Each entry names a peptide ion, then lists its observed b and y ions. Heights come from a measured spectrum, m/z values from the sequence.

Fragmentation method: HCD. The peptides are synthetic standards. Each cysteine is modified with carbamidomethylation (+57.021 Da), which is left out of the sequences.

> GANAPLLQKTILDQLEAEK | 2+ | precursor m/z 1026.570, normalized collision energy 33
pico 129.066 intens. 7 "b2"
pico 147.113 intens. 29 "y1"
pico 243.109 intens. 100 "b3"
pico 276.155 intens. 24 "y2"
pico 314.146 intens. 69 "b4"
pico 347.193 intens. 73 "y3"
pico 411.199 intens. 21 "b5"
pico 476.235 intens. 51 "y4"
pico 524.283 intens. 27 "b6"
pico 589.319 intens. 27 "y5"
pico 637.367 intens. 34 "b7"
pico 717.378 intens. 46 "y6"
pico 764.933 intens. 4 "y13++"
pico 765.425 intens. 32 "b8"
pico 832.405 intens. 40 "y7"
pico 870.001 intens. 70 "y15++"
pico 905.520 intens. 15 "y16++"
pico 945.489 intens. 47 "y8"
pico 962.541 intens. 12 "y17++"
pico 994.568 intens. 17 "b10"
pico 1058.573 intens. 28 "y9"
pico 1107.652 intens. 12 "b11"
pico 1159.620 intens. 52 "y10"
pico 1220.736 intens. 10 "b12"
pico 1287.715 intens. 46 "y11"
pico 1335.763 intens. 16 "b13"
pico 1415.774 intens. 24 "y12"
pico 1528.858 intens. 6 "y13"

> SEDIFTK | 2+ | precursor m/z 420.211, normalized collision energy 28
pico 147.113 intens. 21 "y1"
pico 217.082 intens. 39 "b2"
pico 248.160 intens. 49 "y2"
pico 332.109 intens. 15 "b3"
pico 395.229 intens. 46 "y3"
pico 508.313 intens. 22 "y4"
pico 623.340 intens. 100 "y5"
pico 752.383 intens. 14 "y6"

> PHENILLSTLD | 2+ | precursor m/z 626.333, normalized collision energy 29
pico 134.045 intens. 5 "y1"
pico 235.119 intens. 21 "b2"
pico 247.129 intens. 88 "y2"
pico 296.148 intens. 2 "b5++"
pico 348.177 intens. 9 "y3"
pico 352.690 intens. 43 "b6++"
pico 364.162 intens. 11 "b3"
pico 409.232 intens. 55 "b7++"
pico 435.209 intens. 16 "y4"
pico 452.748 intens. 4 "b8++"
pico 478.204 intens. 13 "b4"
pico 548.293 intens. 7 "y5"
pico 591.289 intens. 65 "b5"
pico 661.377 intens. 3 "y6"
pico 704.373 intens. 100 "b6"
pico 817.457 intens. 60 "b7"
pico 904.489 intens. 15 "b8"
pico 1005.536 intens. 24 "b9"

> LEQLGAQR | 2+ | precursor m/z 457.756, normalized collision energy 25
pico 175.119 intens. 6 "y1"
pico 216.122 intens. 2 "y4++"
pico 243.134 intens. 53 "b2"
pico 272.664 intens. 1 "y5++"
pico 303.178 intens. 10 "y2"
pico 336.693 intens. 21 "y6++"
pico 371.193 intens. 43 "b3"
pico 374.215 intens. 8 "y3"
pico 401.214 intens. 4 "y7++"
pico 431.236 intens. 88 "y4"
pico 484.277 intens. 8 "b4"
pico 541.298 intens. 1 "b5"
pico 544.320 intens. 57 "y5"
pico 672.379 intens. 100 "y6"
pico 801.421 intens. 18 "y7"

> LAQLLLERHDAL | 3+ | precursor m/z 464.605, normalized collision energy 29
pico 132.102 intens. 12 "y1"
pico 185.128 intens. 52 "b2"
pico 203.139 intens. 7 "y2"
pico 313.187 intens. 45 "b3"
pico 318.166 intens. 2 "y3"
pico 370.688 intens. 3 "y6++"
pico 426.271 intens. 11 "b4"
pico 427.230 intens. 16 "y7++"
pico 455.225 intens. 7 "y4"
pico 483.772 intens. 30 "y8++"
pico 540.314 intens. 51 "y9++"
pico 595.338 intens. 67 "b10++"
pico 604.343 intens. 49 "y10++"
pico 611.326 intens. 19 "y5"
pico 630.857 intens. 7 "b11++"
pico 639.862 intens. 100 "y11++"
pico 740.369 intens. 33 "y6"
pico 853.453 intens. 52 "y7"
pico 966.537 intens. 46 "y8"
pico 1079.621 intens. 24 "y9"

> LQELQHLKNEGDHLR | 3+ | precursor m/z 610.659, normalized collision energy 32
pico 175.119 intens. 9 "y1"
pico 242.150 intens. 32 "b2"
pico 288.203 intens. 3 "y2"
pico 371.193 intens. 13 "b3"
pico 420.702 intens. 3 "y7++"
pico 425.262 intens. 31 "y3"
pico 484.749 intens. 8 "y8++"
pico 540.289 intens. 3 "y4"
pico 541.291 intens. 5 "y9++"
pico 597.310 intens. 16 "y5"
pico 609.821 intens. 30 "y10++"
pico 617.333 intens. 3 "b10++"
pico 673.850 intens. 11 "y11++"
pico 726.353 intens. 10 "y6"
pico 730.392 intens. 29 "y12++"
pico 794.913 intens. 100 "y13++"
pico 840.396 intens. 29 "y7"
pico 858.942 intens. 25 "y14++"
pico 862.478 intens. 4 "b7"
pico 968.491 intens. 26 "y8"
pico 1081.575 intens. 13 "y9"
pico 1218.634 intens. 6 "y10"

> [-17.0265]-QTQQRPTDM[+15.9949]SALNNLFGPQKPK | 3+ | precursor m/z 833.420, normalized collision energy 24
pico 147.113 intens. 43 "y1"
pico 244.166 intens. 63 "y2"
pico 372.261 intens. 9 "y3"
pico 401.235 intens. 9 "y7++"
pico 469.720 intens. 8 "b8++"
pico 514.798 intens. 9 "y9++"
pico 543.238 intens. 11 "b9++"
pico 571.819 intens. 15 "y10++"
pico 586.754 intens. 11 "b10++"
pico 597.372 intens. 17 "y5"
pico 622.272 intens. 8 "b11++"
pico 625.305 intens. 21 "b5"
pico 628.362 intens. 13 "y11++"
pico 654.393 intens. 49 "y6"
pico 678.814 intens. 13 "b12++"
pico 792.857 intens. 21 "b14++"
pico 801.462 intens. 100 "y7"
pico 823.406 intens. 11 "b7"
pico 849.399 intens. 52 "b15++"
pico 937.477 intens. 9 "y17++"
pico 938.433 intens. 24 "b8"
pico 1028.589 intens. 13 "y9"
pico 1142.632 intens. 27 "y10"
pico 1243.537 intens. 36 "b11"
pico 1356.621 intens. 12 "b12"

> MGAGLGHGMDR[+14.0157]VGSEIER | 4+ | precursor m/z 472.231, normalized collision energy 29
pico 175.119 intens. 8 "y1"
pico 189.069 intens. 8 "b2"
pico 260.106 intens. 2 "b3"
pico 417.246 intens. 3 "y3"
pico 467.230 intens. 17 "y12+++"
pico 480.267 intens. 8 "y8++"
pico 486.237 intens. 16 "y13+++"
pico 523.932 intens. 7 "y14+++"
pico 537.781 intens. 2 "y9++"
pico 542.939 intens. 30 "y15+++"
pico 566.618 intens. 25 "y16+++"
pico 585.625 intens. 100 "y17+++"
pico 603.301 intens. 6 "y10++"
pico 631.812 intens. 46 "y11++"
pico 633.320 intens. 3 "y5"
pico 690.342 intens. 3 "y6"
pico 700.341 intens. 20 "y12++"
pico 728.852 intens. 48 "y13++"
pico 785.394 intens. 4 "y14++"
pico 789.410 intens. 2 "y7"
pico 813.904 intens. 8 "y15++"

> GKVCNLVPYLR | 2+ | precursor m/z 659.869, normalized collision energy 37
pico 175.119 intens. 28 "y1"
pico 186.124 intens. 60 "b2"
pico 285.192 intens. 28 "b3"
pico 288.203 intens. 5 "y2"
pico 445.223 intens. 7 "b4"
pico 451.266 intens. 4 "y3"
pico 548.319 intens. 100 "y4"
pico 559.266 intens. 2 "b5"
pico 631.358 intens. 3 "y10++"
pico 647.388 intens. 39 "y5"
pico 672.350 intens. 3 "b6"
pico 760.472 intens. 23 "y6"
pico 771.418 intens. 2 "b7"
pico 874.515 intens. 34 "y7"
pico 1034.545 intens. 65 "y8"
pico 1133.614 intens. 29 "y9"

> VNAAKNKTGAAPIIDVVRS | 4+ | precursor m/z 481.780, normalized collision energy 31
pico 106.050 intens. 3 "y1"
pico 214.119 intens. 24 "b2"
pico 230.648 intens. 2 "y4++"
pico 262.151 intens. 4 "y2"
pico 285.156 intens. 14 "b3"
pico 344.703 intens. 4 "y6++"
pico 356.193 intens. 5 "b4"
pico 361.219 intens. 34 "y3"
pico 375.212 intens. 3 "b12+++"
pico 449.771 intens. 1 "y8++"
pico 460.288 intens. 34 "y4"
pico 513.788 intens. 29 "b11++"
pico 562.315 intens. 15 "b12++"
pico 575.315 intens. 100 "y5"
pico 598.331 intens. 1 "b6"
pico 618.857 intens. 29 "b13++"
pico 688.399 intens. 23 "y6"
pico 732.912 intens. 5 "b15++"
pico 801.483 intens. 1 "y7"
pico 1026.569 intens. 3 "b11"

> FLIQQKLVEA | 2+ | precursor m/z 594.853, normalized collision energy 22
pico 219.098 intens. 42 "y2"
pico 261.160 intens. 64 "b2"
pico 318.166 intens. 13 "y3"
pico 374.244 intens. 20 "b3"
pico 379.732 intens. 2 "b6++"
pico 408.235 intens. 4 "y7++"
pico 431.250 intens. 1 "y4"
pico 436.274 intens. 13 "b7++"
pico 464.777 intens. 34 "y8++"
pico 485.808 intens. 17 "b8++"
pico 502.302 intens. 9 "b4"
pico 521.319 intens. 5 "y9++"
pico 550.329 intens. 71 "b9++"
pico 559.345 intens. 11 "y5"
pico 630.361 intens. 11 "b5"
pico 687.404 intens. 21 "y6"
pico 758.456 intens. 7 "b6"
pico 815.462 intens. 42 "y7"
pico 871.540 intens. 30 "b7"
pico 928.546 intens. 52 "y8"
pico 970.608 intens. 100 "b8"
pico 1041.630 intens. 3 "y9"
pico 1099.651 intens. 4 "b9"